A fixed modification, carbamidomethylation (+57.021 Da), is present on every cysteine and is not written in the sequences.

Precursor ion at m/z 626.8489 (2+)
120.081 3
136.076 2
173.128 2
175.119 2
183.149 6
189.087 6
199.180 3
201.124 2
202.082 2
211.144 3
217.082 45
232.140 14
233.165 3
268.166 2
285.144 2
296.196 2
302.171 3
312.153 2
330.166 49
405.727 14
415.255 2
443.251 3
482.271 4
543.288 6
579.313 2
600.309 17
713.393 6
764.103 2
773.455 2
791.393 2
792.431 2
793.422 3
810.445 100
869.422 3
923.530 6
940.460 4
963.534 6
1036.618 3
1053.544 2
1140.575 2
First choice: SELLPLGPVDGR (high, 99%)
Mods: none
Elemental formula: C55H93N15O18
Intensity explained: 87%
Measured neutral mass: 1251.683 Da
Peaks accounted for:
- y(8), 810.45
- b(3), 330.17
- b(2), 217.08
- y(6), 600.31
- y(8)²⁺, 405.73
- y(2), 232.14
- a(2), 189.09
- y(7), 713.39
- y(9), 923.53
- internal LP-CO, 183.15
- y(5), 543.29
- y(8)-NH3, 793.42
- b(4), 443.25
- internal LP, 211.14
- a(3), 302.17
- y(10), 1036.62
- y(8)-H2O, 792.43
- a(4), 415.26
- b(3)-H2O, 312.15
- internal PLGPVD, 579.31
- y(1), 175.12
- internal PLG, 268.17

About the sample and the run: Sample organism: Homo sapiens. The experiment used HCD for fragmentation.